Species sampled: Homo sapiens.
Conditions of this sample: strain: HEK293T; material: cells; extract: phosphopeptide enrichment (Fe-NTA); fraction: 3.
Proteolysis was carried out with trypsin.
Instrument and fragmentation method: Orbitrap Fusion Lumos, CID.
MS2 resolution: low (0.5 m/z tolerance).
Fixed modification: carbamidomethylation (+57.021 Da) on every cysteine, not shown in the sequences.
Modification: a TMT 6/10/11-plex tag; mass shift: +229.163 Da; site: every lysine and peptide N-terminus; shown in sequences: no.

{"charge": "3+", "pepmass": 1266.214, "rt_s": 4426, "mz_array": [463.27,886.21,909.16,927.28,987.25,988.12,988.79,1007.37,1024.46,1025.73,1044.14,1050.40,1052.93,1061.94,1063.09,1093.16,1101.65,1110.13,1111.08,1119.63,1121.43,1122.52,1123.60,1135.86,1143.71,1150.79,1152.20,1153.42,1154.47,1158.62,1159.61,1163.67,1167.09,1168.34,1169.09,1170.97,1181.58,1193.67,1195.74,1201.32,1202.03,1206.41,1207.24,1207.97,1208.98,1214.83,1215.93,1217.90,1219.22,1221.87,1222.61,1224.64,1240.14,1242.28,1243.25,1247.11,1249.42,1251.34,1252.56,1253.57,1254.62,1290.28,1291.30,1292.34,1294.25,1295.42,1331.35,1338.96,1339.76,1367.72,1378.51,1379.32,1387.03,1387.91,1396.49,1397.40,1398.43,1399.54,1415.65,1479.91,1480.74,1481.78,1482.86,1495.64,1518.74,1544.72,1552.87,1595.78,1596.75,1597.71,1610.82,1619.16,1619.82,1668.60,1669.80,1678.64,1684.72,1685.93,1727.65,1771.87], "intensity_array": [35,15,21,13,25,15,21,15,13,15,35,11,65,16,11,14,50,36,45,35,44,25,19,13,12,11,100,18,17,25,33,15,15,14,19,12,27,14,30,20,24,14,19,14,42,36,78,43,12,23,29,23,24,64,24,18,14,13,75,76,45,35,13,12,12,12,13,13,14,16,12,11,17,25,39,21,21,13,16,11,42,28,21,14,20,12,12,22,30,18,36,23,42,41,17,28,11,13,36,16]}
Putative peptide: DHNS(ph)EDEDEDKYADDIDMPGQNFDSK, probability 98%
PTMs: phosphorylation on S4 | Elemental formula: C147[13C]12H238N36[15N]3O64PS | Share of listed intensity explained: 28% | Protein match: Pre-mRNA-splicing factor SLU7 (SLU7, O95391) | Protein positions: 232-257 | Taxon: Homo sapiens | Observed mass: 3795.620 Da | Residues whose order the peaks leave open: D1-D6, K11-A13, N22-D24, S25-K26
What each peak is: 463.27 -> y(2), 1007.37 -> b(6), 1024.46 -> y(7), 1044.14 -> b(13)++, 1052.93 -> b(14)-H3PO4++, 1101.65 -> b(14)++, 1110.13 -> b(15)-H3PO4++, 1121.43 -> y(8), 1122.52 -> y(8) isotope, 1208.98 -> y(17)++, 1215.93 -> b(16)++, 1251.34 -> b(8), 1252.56 -> y(9), 1331.35 -> y(19)++, 1338.96 -> b(18)++, 1367.72 -> y(10), 1415.65 -> b(20)++, 1479.91 -> b(21)++, 1480.74 -> y(11), 1481.78 -> y(11) isotope, 1495.64 -> b(10), 1595.78 -> y(12)